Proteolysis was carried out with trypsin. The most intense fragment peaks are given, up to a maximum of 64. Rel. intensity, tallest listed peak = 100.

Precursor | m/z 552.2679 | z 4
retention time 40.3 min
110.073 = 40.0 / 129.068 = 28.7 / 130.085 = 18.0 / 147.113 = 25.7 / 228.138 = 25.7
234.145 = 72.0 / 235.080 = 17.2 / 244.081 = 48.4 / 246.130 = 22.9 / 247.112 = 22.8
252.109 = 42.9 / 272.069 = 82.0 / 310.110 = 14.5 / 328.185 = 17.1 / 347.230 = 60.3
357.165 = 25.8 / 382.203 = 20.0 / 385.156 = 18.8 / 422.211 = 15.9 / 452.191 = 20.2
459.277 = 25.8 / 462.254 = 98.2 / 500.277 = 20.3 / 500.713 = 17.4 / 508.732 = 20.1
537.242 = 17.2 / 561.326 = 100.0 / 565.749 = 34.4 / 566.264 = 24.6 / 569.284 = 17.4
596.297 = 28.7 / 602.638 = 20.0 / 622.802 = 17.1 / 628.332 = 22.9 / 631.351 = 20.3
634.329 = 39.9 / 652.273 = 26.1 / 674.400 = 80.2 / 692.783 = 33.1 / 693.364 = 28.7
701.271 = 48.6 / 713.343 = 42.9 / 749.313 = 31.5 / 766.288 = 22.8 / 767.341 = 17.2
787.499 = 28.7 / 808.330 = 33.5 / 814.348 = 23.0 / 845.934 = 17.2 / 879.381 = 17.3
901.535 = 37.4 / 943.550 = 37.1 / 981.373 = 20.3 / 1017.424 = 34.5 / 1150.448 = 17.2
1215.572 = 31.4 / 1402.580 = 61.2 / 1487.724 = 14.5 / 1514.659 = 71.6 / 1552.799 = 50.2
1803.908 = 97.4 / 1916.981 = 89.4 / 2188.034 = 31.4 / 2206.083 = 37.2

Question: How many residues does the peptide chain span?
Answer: 19 amino acid residues.

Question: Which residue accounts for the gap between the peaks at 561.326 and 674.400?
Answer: The gap comes to 113.074. The residue that fits is leucine or isoleucine (L/I), residue mass 113.084.

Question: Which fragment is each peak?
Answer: y1 +K 147.113; y2 +S 234.145; y3 +L 347.230; y4 +D 462.254; y5 +V 561.326; y6 +L 674.400; y7 +I 787.499; y8 +N 901.535; y11 2+ +NDH 634.329; y14 +GDL 1552.799; y16 +NH 1803.908; y17 +I 1916.981; y1-NH3 130.085; b2-H2O 272.069; b3-H2O 385.156; b10-H2O 1150.448; b13-H2O 1514.659; precursor 2206.083; internal IN 228.138; internal NH 252.109; internal HGD 310.110; internal LVD 328.185; internal INHG 422.211; imm(H) 110.073

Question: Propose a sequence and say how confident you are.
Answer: EC[Carbamidomethyl]INHGDLNDHNILVDLSK (very strong)

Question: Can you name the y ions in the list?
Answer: y1, y2, y3, y4, y5, y6, y7, y8, y11, y14, y16 and y17.